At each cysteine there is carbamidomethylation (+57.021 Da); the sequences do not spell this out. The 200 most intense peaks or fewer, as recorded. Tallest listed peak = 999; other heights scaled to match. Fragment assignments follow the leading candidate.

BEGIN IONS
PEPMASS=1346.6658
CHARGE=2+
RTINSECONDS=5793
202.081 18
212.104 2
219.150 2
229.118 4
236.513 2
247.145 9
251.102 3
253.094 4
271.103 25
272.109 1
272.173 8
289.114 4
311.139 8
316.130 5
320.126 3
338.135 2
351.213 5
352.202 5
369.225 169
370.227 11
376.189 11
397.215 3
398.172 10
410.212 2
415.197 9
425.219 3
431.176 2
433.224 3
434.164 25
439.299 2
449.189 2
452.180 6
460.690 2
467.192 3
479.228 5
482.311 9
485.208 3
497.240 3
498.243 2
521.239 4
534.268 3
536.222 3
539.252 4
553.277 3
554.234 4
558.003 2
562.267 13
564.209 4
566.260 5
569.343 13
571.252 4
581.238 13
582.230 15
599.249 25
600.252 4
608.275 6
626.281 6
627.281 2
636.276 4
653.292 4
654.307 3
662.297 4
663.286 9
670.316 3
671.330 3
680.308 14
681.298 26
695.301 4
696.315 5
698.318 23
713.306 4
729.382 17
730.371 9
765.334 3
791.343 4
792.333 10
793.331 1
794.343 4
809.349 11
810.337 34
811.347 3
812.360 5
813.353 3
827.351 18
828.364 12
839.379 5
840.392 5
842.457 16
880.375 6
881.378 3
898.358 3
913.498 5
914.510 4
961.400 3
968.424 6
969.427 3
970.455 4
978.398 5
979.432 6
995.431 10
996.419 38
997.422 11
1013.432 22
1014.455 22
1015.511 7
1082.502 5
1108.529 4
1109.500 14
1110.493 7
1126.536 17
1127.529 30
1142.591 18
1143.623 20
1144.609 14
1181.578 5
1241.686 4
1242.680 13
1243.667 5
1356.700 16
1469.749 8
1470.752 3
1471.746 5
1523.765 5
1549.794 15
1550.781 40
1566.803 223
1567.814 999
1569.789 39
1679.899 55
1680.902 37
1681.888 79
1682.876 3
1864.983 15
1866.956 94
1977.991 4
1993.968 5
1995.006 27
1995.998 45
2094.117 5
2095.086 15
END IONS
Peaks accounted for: [(272.173, "y2"), (369.225, "y3"), (482.311, "y4"), (569.343, "y5"), (729.382, "y6"), (842.457, "y7"), (913.498, "y8"), (1142.591, "y10"), (1241.686, "y11"), (1469.749, "y13"), (1566.803, "y14"), (1679.899, "y15"), (1995.006, "y17"), (2094.117, "y18"), (202.081, "b2"), (289.114, "b3"), (452.180, "b4"), (599.249, "b5"), (698.318, "b6"), (827.351, "b7"), (1013.432, "b8"), (1126.536, "b9"), (351.213, "y3-H2O"), (352.202, "y3-NH3"), (1549.794, "y14-NH3"), (1977.991, "y17-NH3"), (271.103, "b3-H2O"), (434.164, "b4-H2O"), (581.238, "b5-H2O"), (582.230, "b5-NH3"), (680.308, "b6-H2O"), (681.298, "b6-NH3"), (809.349, "b7-H2O"), (810.337, "b7-NH3"), (995.431, "b8-H2O"), (996.419, "b8-NH3"), (1108.529, "b9-H2O"), (1109.500, "b9-NH3"), (571.252, "a5"), (670.316, "a6"), (320.126, "int. SSY-H2O"), (338.135, "int. SSY"), (376.189, "int. FVE"), (398.172, "int. SYF"), (415.197, "int. VEW"), (497.240, "int. SYFV"), (539.252, "int. YFVE"), (553.277, "int. PNNVQ"), (562.267, "int. FVEW"), (272.109, "b3-H2O iso1"), (370.227, "y3 iso1"), (498.243, "int. SYFV iso1"), (600.252, "b5 iso1"), (811.347, "b7-NH3 iso1"), (997.422, "b8-NH3 iso1"), (1470.752, "y13 iso1"), (1680.902, "y15 iso1"), (1995.998, "y17 iso1")]
Possible identities:
1) NSSYFVEWIPNNVQTALCSIPPR (99%)
PTMs: only the fixed ones | Elemental formula: C121H182N32O36S | Error: +2.1 ppm | Intensity explained: 40% | Bonds covered: 18 of 22 | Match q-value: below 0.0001 | Order taken from the database: N1-S2, Q14-T15, P22-R23

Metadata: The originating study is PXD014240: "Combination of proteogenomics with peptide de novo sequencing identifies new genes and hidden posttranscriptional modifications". The specimen is from Sordaria macrospora. Experimental condition: strain: R19027 (wild type); genotype: wild type; genome: PRJNA391581; material: mycelium; time: 7 days; medium: BMM liquid medium; method: trypsin digestion, pH 8. Proteins were subjected to digestion with trypsin.